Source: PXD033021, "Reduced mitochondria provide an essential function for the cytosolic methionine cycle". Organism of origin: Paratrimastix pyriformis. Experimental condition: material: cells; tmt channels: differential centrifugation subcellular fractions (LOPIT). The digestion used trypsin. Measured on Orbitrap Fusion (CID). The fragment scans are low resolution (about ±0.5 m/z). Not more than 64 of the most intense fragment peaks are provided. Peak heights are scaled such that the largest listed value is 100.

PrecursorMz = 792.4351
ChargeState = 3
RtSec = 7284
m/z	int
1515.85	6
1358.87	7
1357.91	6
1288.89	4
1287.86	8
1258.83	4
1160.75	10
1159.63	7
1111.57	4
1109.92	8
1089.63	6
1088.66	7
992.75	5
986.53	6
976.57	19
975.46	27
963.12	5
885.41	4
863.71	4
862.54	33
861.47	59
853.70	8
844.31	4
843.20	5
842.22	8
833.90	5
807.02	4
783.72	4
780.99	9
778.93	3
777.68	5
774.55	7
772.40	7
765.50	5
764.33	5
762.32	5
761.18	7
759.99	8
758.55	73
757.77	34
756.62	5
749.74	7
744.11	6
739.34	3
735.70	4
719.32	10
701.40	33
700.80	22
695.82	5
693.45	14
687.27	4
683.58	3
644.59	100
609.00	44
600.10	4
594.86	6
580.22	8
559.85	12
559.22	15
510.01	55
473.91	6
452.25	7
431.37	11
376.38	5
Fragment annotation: [(431.37, "y8++"), (452.25, "y4"), (510.01, "b6++"), (559.22, "b7++"), (609.00, "b8++"), (644.59, "b9++"), (693.45, "y6"), (700.80, "b10++"), (757.77, "b11++"), (764.33, "y7"), (842.22, "b13++"), (861.47, "y8"), (862.54, "y8 iso1"), (885.41, "b5-H2O"), (975.46, "y9"), (976.57, "y9 iso1"), (1088.66, "y10"), (1089.63, "y10 iso1"), (1159.63, "y11"), (1258.83, "y12"), (1287.86, "b9"), (1288.89, "b9 iso1"), (1357.91, "y13"), (1358.87, "y13 iso1")]
Possible peptides: {"(tmt)-LRPFC(cam)DVVALNPALQGGYR": "99%"}
Modifications: a TMT 6/10/11-plex tag on the N-terminus and carbamidomethylation on C5
Elemental formula: C104[13C]4H172N29[15N]O28S
Mass error: +2.2 ppm
Bonds covered: 9 of 18
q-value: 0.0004
Neutral mass: 2374.283 Da
Residues whose order the peaks leave open: L1-D6, L14-Q15, G16-R19